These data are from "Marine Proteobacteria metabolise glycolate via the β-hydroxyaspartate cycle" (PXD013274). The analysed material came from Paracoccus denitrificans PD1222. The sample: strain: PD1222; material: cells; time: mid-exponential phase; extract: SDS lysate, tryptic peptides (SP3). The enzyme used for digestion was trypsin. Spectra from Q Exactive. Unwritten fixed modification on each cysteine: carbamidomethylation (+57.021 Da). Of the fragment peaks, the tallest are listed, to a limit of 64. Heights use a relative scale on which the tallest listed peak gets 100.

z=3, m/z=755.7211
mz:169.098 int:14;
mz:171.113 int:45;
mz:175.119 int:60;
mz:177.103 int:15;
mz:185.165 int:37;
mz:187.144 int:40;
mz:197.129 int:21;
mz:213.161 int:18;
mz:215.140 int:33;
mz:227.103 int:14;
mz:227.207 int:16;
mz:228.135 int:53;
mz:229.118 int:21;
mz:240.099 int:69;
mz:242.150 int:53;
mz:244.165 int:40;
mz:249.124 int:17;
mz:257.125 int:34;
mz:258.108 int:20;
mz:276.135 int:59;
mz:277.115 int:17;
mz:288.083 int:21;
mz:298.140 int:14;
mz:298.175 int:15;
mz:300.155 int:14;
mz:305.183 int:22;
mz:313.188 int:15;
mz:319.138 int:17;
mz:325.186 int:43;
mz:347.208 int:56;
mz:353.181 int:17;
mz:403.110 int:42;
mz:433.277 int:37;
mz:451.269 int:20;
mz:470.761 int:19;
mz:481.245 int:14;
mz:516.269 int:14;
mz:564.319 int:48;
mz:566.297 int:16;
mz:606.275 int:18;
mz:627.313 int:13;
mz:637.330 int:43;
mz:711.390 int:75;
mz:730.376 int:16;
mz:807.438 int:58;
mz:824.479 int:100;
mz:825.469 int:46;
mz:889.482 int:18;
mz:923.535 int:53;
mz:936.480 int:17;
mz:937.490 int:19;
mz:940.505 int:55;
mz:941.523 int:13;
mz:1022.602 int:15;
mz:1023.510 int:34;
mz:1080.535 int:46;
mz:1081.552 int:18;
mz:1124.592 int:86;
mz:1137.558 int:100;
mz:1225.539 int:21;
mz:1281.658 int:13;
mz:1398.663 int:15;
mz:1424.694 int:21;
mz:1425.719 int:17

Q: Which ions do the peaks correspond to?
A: 240.099 -> b2-NH3 | 257.125 -> b2 | 288.083 -> DGD internal | 305.183 -> y3 | 353.181 -> b3-NH3 | 403.110 -> DGDD internal | 433.277 -> y4 | 481.245 -> b4-NH3 | 564.319 -> y5 | 627.313 -> b5 | 711.390 -> y6 | 807.438 -> y7-NH3 | 824.479 -> y7 | 923.535 -> y8 | 1022.602 -> y9 | 1225.539 -> b11-H2O | 1424.694 -> y13

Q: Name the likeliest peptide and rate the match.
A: QQIQETIDGDDVVLFMKGTK (0.99)

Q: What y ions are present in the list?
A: y3, y4, y5, y6, y7, y8, y9 and y13.

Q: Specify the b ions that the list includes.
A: b2 and b5.

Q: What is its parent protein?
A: Glutaredoxin (Pden_1392, A1B1U9), residues 6 to 25.

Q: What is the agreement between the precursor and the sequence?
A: m/z calculated: 755.7192. Resulting error: +2.5 ppm.